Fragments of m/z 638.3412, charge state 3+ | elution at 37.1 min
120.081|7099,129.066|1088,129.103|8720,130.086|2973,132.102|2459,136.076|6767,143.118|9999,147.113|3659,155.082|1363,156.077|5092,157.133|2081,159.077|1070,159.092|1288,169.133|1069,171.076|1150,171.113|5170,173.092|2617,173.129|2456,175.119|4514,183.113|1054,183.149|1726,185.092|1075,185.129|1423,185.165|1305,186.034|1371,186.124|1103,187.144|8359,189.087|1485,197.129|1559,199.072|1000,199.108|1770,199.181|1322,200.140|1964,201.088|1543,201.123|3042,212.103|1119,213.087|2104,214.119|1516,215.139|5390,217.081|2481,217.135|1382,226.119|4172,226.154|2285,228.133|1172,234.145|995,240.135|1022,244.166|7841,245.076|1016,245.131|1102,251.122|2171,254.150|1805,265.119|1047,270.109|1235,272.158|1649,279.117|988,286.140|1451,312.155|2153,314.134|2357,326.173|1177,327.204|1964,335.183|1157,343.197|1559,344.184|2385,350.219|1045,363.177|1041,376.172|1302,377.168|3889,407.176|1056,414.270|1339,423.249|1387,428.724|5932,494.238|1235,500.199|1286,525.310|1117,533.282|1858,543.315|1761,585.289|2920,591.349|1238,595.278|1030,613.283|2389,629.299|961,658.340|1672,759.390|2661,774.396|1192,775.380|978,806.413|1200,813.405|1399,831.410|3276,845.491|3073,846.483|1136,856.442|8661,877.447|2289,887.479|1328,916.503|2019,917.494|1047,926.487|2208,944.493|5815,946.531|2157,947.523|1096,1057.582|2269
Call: AVAGPHPGGSLLPTDEGLPK 99%
Modifications: none
Molecular formula: C85H137N23O27
Theoretical neutral mass: 1912.0054 Da
Cleavages seen: 12 of 19
Protein's organism: Mus musculus
Neutral mass: 1912.002 Da
Order not shown by the fragments: A1-V2, A3-H6, P7-G8, G9-S10, G17-L18
Assignments:
129.103  y1-18
130.086  y1-17
143.118  a2
147.113  y1
171.113  b2
212.103  internal-PGG
226.119  internal-AGP
226.154  y2-18
228.133  internal-VAG
244.166  y2
272.158  y5(2+)
314.134  internal-PTD
344.184  b8(2+)
363.177  internal-AGPH
414.270  y4
428.724  y8(2+)
500.199  internal-PTDEG
533.282  b6
543.315  y5
613.283  internal-PTDEGL
658.340  y6
759.390  y7
813.405  b10-18
831.410  b10
856.442  y8
916.503  a11
926.487  b11-18
944.493  b11
1057.582  b12

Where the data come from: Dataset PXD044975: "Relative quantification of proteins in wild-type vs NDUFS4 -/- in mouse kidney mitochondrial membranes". The sample was taken from Mus musculus. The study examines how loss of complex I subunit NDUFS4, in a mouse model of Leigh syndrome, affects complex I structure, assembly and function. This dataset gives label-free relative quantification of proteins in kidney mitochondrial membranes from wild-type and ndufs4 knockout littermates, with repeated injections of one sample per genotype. The digest was prepared with trypsin. Which instrument and fragmentation? Q Exactive HF and HCD.